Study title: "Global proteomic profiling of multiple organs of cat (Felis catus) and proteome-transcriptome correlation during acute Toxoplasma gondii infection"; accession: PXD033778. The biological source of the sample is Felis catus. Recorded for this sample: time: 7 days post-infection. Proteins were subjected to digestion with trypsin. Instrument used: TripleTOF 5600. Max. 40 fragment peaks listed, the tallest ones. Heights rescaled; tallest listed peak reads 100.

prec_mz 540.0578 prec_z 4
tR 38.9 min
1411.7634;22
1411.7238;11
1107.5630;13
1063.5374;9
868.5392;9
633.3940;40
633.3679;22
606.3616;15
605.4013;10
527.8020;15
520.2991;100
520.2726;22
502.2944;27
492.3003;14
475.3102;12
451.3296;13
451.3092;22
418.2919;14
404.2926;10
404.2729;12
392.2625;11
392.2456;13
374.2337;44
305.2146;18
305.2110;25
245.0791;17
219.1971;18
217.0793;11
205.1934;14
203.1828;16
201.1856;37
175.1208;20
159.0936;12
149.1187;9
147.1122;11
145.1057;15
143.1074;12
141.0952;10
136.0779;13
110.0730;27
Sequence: [iTRAQ8plex]-SQLIDELADK[iTRAQ8plex]FNR - 99%
PTMs: an iTRAQ 8-plex tag on the N-terminus and an iTRAQ 8-plex tag on K10
Formula: C81[13C]14H157N25[15N]2O29
Mass error: -1.4 ppm
Explained intensity: 23%
Bonds covered: 6 of 12
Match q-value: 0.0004
Species: Felis catus
Fragment matches: b3 = 633.3940, b2-H2O = 502.2944, y9 = 1411.7634, y1 = 175.1208, tag ion = 305.2146, y6^2+ = 527.8020, b1 = 392.2456, a3 = 605.4013, y4 = 868.5392